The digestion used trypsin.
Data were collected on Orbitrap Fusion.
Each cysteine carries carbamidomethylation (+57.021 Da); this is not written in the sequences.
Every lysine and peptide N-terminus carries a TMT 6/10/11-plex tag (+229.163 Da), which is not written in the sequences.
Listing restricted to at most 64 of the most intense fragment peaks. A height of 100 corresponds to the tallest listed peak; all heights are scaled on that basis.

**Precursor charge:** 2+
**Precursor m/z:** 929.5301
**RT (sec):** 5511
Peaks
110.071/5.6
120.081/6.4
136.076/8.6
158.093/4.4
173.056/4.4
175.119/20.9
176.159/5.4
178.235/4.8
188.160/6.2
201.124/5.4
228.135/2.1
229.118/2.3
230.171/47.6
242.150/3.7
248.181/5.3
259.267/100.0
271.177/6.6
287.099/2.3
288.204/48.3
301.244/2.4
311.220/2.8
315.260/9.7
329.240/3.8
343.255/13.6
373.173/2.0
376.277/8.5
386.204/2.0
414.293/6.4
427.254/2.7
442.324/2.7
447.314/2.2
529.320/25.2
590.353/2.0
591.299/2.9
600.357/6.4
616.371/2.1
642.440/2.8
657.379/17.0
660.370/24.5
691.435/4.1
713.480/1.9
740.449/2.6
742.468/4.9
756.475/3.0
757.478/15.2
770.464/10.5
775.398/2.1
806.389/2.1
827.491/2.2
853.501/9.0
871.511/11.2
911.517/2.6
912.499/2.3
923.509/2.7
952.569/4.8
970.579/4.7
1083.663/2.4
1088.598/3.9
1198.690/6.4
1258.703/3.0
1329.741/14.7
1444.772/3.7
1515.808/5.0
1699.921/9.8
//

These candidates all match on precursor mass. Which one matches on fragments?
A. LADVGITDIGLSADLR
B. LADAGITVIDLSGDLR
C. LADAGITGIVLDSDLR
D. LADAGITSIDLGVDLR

(B)

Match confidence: 99%
Fragment ions: 175.119 y1+, 288.204 y2+, 660.370 y6+, 775.398 y7+, 1088.598 y10+, 1258.703 y12+, 1329.741 y13+, 1444.772 y14+, 1515.808 y15+, 343.255 b1+, 414.293 b2+, 529.320 b3+, 600.357 b4+, 657.379 b5+, 770.464 b6+, 871.511 b7+, 970.579 b8+, 1083.663 b9+, 1198.690 b10+, 158.093 y1-NH3+, 271.177 y2-NH3+, 386.204 y3-NH3+, 853.501 b7-H2O+, 952.569 b8-H2O+, 315.260 a1+, 742.468 a6+, 173.056 int. GD, 201.124 int. TV, 229.118 int. ID, 242.150 int. AGI, 373.173 int. DLSG, 230.171 cleaved tag